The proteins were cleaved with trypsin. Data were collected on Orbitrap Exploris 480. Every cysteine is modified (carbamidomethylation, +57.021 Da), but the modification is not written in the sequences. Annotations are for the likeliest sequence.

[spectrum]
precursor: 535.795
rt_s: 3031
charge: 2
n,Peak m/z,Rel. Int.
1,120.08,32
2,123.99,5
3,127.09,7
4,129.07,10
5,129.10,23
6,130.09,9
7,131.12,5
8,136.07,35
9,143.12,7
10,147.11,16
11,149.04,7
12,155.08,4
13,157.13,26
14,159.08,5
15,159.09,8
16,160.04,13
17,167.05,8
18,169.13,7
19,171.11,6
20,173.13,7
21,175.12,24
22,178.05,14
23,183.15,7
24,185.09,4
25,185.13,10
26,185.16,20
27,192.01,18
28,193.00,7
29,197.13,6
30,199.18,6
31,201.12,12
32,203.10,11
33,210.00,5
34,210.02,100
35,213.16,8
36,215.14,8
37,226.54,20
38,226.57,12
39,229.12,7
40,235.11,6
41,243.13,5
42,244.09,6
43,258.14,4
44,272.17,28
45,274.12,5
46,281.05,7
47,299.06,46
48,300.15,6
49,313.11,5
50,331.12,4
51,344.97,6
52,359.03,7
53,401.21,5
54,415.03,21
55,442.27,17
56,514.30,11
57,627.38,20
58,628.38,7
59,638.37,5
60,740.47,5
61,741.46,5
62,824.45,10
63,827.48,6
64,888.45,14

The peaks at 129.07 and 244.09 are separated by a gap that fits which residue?
The peaks are 115.02 apart, matching aspartate (D) with residue mass 115.03.

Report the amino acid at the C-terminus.
R, that is, arginine.

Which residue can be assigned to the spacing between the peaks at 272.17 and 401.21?
The gap comes to 129.04. The residue that fits is glutamate (E), residue mass 129.04.

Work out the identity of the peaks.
{"129.07": "b2", "175.12": "y1", "244.09": "b3", "272.17": "y2", "313.11": "b4-H2O", "331.12": "b4", "401.21": "y3", "514.30": "y4", "627.38": "y5", "740.47": "y6", "827.48": "y7"}

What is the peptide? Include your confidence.
AGDSLLLEPR
Conf.: 99%
Runners-up: n/a

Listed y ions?
y1, y2, y3, y4, y5, y6 and y7.

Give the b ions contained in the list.
b2, b3 and b4.